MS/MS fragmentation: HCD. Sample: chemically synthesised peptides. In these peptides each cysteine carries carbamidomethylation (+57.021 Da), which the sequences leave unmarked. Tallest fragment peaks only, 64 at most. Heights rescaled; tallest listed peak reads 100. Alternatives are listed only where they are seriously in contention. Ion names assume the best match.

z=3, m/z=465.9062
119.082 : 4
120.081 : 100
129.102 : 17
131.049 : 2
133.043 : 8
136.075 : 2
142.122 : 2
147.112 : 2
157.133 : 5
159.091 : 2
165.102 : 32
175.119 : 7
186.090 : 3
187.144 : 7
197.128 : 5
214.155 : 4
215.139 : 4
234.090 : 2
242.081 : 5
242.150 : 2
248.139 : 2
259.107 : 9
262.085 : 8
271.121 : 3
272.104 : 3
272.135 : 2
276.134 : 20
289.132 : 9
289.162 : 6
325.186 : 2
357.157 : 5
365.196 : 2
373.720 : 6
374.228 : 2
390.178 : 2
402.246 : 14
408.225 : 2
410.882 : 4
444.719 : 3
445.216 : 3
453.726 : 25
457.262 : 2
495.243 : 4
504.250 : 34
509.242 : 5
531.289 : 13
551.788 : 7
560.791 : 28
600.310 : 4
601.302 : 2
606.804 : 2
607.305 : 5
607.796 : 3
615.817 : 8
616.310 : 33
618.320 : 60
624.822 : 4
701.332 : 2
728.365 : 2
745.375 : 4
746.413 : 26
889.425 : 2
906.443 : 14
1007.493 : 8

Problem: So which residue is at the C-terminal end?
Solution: The residue is arginine (R).

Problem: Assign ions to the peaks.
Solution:
175.119	y1
289.162	y2
402.246	y3
531.289	y4
618.320	y5
746.413	y6
906.443	y7
453.726	y7^2+
1007.493	y8
504.250	y8^2+
560.791	y9^2+
624.822	y10^2+
276.134	b2
272.135	y2-NH3
600.310	y5-H2O
365.196	y6-NH3^2+
889.425	y7-NH3
444.719	y7-H2O^2+
445.216	y7-NH3^2+
495.243	y8-H2O^2+
551.788	y9-H2O^2+
615.817	y10-H2O^2+
616.310	y10-NH3^2+
259.107	b2-NH3
248.139	a2
187.144	internal LT-CO
197.128	internal LT-H2O
214.155	internal QL-CO
215.139	internal LT
234.090	internal TC-CO
242.150	internal QL
262.085	internal TC
289.132	internal CK
390.178	internal TCK
120.081	imm F
133.043	imm C(cam)

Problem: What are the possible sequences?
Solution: FQLTCKSEINR (0.99)

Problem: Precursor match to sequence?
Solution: Calculated m/z: 465.9065; error: -0.6 ppm.

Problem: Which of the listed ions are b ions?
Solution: b2.

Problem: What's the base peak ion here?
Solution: At m/z 120.081 the ion is imm F, which denotes the immonium ion of phenylalanine.

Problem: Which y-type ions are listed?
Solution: y1, y2, y3, y4, y5, y6, y7, y8, y9 and y10.